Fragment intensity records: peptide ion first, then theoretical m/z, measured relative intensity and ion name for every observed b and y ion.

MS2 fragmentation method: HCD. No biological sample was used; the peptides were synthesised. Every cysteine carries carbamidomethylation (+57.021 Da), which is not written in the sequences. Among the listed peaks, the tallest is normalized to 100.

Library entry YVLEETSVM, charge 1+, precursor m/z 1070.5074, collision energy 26
150.058 : 6% [y1]
263.139 : 49% [b2]
376.223 : 29% [b3]
505.266 : 74% [b4]
566.249 : 20% [y5]
634.308 : 100% [b5]
695.292 : 15% [y6]
735.356 : 69% [b6]
808.376 : 15% [y7]
822.388 : 68% [b7]
921.456 : 49% [b8]

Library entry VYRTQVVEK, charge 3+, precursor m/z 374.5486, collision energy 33
147.113 : 67% [y1]
263.139 : 2% [b2]
276.155 : 35% [y2]
324.677 : 5% [b5++]
352.203 : 2% [y6++]
374.211 : 4% [b6++]
375.224 : 23% [y3]
419.240 : 5% [b3]
430.253 : 13% [y7++]
474.292 : 7% [y4]
511.785 : 53% [y8++]
520.288 : 4% [b4]
602.351 : 2% [y5]
648.346 : 100% [b5]
703.398 : 9% [y6]
747.415 : 49% [b6]
846.483 : 1% [b7]

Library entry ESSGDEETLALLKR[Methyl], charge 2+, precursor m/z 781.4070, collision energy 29
189.135 : 47% [y1]
217.082 : 8% [b2]
317.230 : 24% [y2]
430.314 : 38% [y3]
476.162 : 9% [b5]
543.398 : 52% [y4]
543.830 : 21% [y9++]
601.343 : 10% [y10++]
605.205 : 7% [b6]
614.435 : 83% [y5]
629.854 : 38% [y11++]
673.370 : 100% [y12++]
716.886 : 44% [y13++]
727.519 : 60% [y6]
828.567 : 96% [y7]
957.609 : 64% [y8]
1086.652 : 39% [y9]
1201.679 : 20% [y10]
1258.700 : 22% [y11]
1345.732 : 16% [y12]